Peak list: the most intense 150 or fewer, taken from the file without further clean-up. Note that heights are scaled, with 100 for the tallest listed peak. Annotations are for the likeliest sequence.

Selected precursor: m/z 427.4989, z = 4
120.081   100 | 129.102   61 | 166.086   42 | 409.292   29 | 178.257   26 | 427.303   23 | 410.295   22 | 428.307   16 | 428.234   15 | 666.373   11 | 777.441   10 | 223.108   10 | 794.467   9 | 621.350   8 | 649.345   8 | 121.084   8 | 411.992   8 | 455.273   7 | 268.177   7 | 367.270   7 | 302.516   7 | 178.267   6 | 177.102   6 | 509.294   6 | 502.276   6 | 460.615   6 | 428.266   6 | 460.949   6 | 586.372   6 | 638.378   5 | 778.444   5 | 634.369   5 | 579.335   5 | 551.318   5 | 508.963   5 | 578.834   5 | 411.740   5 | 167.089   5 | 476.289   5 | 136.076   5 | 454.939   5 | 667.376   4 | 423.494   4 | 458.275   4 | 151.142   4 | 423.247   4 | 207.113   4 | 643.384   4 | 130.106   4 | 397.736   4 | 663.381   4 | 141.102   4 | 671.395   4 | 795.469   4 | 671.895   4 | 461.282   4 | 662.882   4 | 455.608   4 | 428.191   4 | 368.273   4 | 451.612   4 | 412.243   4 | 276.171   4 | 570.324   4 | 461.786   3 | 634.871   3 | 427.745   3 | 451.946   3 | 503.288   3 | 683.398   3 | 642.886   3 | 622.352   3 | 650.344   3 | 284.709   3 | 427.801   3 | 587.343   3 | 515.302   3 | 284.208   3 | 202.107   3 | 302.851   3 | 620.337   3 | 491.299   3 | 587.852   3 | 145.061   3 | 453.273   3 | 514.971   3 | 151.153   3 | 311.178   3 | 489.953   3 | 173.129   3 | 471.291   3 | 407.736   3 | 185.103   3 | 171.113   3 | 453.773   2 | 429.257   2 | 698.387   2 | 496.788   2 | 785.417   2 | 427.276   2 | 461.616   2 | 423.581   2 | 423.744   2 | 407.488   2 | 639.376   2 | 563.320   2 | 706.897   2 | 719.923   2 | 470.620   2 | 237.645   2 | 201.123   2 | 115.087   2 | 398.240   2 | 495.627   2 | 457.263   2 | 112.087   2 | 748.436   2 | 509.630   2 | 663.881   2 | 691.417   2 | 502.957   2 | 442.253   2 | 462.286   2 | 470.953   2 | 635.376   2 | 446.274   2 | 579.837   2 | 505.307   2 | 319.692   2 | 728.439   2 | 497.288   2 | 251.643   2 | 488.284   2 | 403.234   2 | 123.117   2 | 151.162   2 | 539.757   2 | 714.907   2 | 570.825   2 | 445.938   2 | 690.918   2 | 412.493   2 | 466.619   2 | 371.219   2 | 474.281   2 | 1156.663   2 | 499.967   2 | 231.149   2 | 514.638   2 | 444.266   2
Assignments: y1 +F (166.086) | y2 +G (223.108) | y5 +KLS (551.318) | y6 +F (698.387) | y7 +S (785.417) | y8^2 +K (457.263) | b5 (666.373) | b6 +K (794.467) | b6^2 (397.736) | b9 +KSF (1156.663) | b9^2 (578.834) | b10^2 +K (642.886) | b11^3 +L (466.619) | b12^3 +S (495.627) | b13^3 +G (514.638) | b2-NH3 (268.177) | b4-NH3 (502.276) | b4-NH3^2 (251.643) | b5-NH3 (649.345) | b6-NH3 (777.441) | b7-NH3^2 (453.273) | b8-NH3^2 (496.788) | b9-NH3^2 (570.324) | b10-NH3^2 (634.369) | a5 (638.378) | p-NH3^4 (423.247) | internal SG (145.061) | internal LS-CO (173.129) | internal LS (201.123) | internal FK (276.171) | internal SFKL (476.289) | internal SFKK (491.299) | imm(R-NH3) (112.087) | imm(F) (120.081) | imm(F) iso1 (121.084) | y1 iso1 (167.089) | b6^2 iso1 (398.240) | p-NH3^4 iso1 (423.494) | p-NH3^4 iso2 (423.744) | b7-NH3^2 iso1 (453.773) | b8-NH3^2 iso1 (497.288) | b13^3 iso1 (514.971) | b13^3 iso2 (515.302) | b9-NH3^2 iso1 (570.825) | b9^2 iso1 (579.335) | b9^2 iso2 (579.837) | b10-NH3^2 iso1 (634.871) | b10-NH3^2 iso2 (635.376) | a5 iso1 (639.376) | b10^2 iso1 (643.384) | b5-NH3 iso1 (650.344) | b5 iso1 (667.376) | b6-NH3 iso1 (778.444) | b6 iso1 (795.469)
Top hit: KRFSFKKSFKLSGF
Confidence in the match: confident
Alternatives: none found
Monoisotopic mass: 1705.9668 Da
Share of listed intensity explained: 42%
Backbone bonds with an ion: 9 of 13
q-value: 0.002

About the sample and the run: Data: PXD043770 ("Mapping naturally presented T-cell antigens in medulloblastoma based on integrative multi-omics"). organism=Homo sapiens. Sample conditions: material: brain tumor tissue; clinical group: medulloblastoma; extract: HLA class II immunoprecipitation (Tü39 and L243). No protease was added before measurement. The mass spectrometer used was Orbitrap Fusion Lumos, with HCD as the fragmentation method.